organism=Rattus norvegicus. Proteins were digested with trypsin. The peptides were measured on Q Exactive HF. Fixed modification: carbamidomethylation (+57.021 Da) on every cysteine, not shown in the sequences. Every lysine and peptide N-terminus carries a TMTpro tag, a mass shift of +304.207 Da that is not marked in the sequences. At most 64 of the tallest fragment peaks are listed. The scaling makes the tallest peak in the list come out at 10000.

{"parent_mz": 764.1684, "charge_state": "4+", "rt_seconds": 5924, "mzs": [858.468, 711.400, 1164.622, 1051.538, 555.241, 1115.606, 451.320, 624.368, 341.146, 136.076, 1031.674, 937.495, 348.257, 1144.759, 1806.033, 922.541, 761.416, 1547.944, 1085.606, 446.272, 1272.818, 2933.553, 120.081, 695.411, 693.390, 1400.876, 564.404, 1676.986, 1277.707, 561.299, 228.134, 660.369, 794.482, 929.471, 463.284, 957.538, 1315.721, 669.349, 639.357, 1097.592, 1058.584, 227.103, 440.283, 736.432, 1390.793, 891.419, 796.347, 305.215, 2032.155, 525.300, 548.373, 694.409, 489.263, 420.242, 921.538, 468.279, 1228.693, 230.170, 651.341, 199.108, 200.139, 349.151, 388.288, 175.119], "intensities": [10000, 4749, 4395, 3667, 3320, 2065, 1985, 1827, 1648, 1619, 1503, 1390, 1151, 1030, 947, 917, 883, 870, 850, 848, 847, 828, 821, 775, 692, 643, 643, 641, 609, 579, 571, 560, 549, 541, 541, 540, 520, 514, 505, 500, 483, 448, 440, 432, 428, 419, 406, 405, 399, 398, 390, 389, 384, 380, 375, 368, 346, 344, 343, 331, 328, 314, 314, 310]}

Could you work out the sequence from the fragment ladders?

Precursor (4+) at m/z 764.1684: neutral mass 3052.644 Da.

y ladder, read from the C-terminal end, beginning with water plus a proton (19.018):
y1 175.119: +156.101 = R
y? 446.272: +271.153 = residues not identified by this step
y? 561.299: +115.027 = D
y? 660.369: +99.070 = V
y? 761.416: +101.047 = T
y? 858.468: +97.052 = P
y? 957.538: +99.070 = V
y? 1058.584: +101.046 = T
y? 1115.606: +57.022 = G
y? 1228.693: +113.087 = L/I
y? 1315.721: +87.028 = S
Last y ion to MH+: 1737.93 = residues not identified by this step

b series | from N-terminus | start H+ (1.007):
b1 468.279: +467.272 = Y with the terminal +304.21
b2 525.300: +57.021 = G
b3 624.368: +99.068 = V
b4 711.400: +87.032 = S
b6 937.495: +226.095 = possibly E + P
b7 1051.538: +114.043 = N
b8 1164.622: +113.084 = L/I
b9 1277.707: +113.085 = L/I
b10 1390.793: +113.086 = L/I

b 1390.793 plus y 1315.721 differs from the neutral mass plus two protons by 348.15 = residues not identified by this step

That gives YGVS[226.095 Da]NLLL[348.15 Da]SLGTVPTVD[271.153 Da]R; these steps do not settle the rest. L stands for leucine or isoleucine, which have the same mass.

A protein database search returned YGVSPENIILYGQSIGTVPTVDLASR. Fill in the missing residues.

Gap 226.095 -> PE (226.095)
Gap 348.15 -> YGQ (348.143)
Gap 271.153 -> LAS (271.153)
Its calculated mass is 3052.641 Da, and the precursor gives 3052.644.

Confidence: 0.99
Identified fragments: 175.119 -> y1 +R, 446.272 -> y4 +LAS, 561.299 -> y5 +D, 660.369 -> y6 +V, 761.416 -> y7 +T, 858.468 -> y8 +P, 957.538 -> y9 +V, 1058.584 -> y10 +T, 1115.606 -> y11 +G, 1228.693 -> y12 +I, 1315.721 -> y13 +S, 468.279 -> b1 +Y, 525.300 -> b2 +G, 624.368 -> b3 +V, 711.400 -> b4 +S, 937.495 -> b6 +PE, 1051.538 -> b7 +N, 1164.622 -> b8 +I, 1277.707 -> b9 +I, 1390.793 -> b10 +L, 1097.592 -> y11-H2O, 693.390 -> b4-H2O, 440.283 -> a1, 199.108 -> PT internal, 200.139 -> NI-CO internal, 227.103 -> PE internal, 228.134 -> NI internal, 341.146 -> PEN internal, 349.151 -> YGQ internal, 136.076 -> imm. Y, 305.215 -> intact tag